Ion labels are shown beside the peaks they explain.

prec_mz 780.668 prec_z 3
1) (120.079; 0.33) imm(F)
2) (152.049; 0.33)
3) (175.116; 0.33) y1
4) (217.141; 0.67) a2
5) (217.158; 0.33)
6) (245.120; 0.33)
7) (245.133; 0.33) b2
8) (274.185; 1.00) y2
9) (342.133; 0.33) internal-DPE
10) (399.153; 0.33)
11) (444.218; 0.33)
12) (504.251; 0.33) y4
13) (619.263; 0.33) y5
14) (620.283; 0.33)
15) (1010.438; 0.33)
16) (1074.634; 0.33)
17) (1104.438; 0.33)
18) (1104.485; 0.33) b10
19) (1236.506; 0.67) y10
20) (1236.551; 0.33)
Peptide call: MIAQNTSQDDPEDEFDDDVR - 0.90
Mods: none
Intensity explained: 58%
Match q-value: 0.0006

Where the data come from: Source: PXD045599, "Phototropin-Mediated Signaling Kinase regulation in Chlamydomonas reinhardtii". The sample analysed here came from Chlamydomonas reinhardtii. Enzymatic digestion was performed using trypsin. The instrument in this experiment was TripleTOF 5600.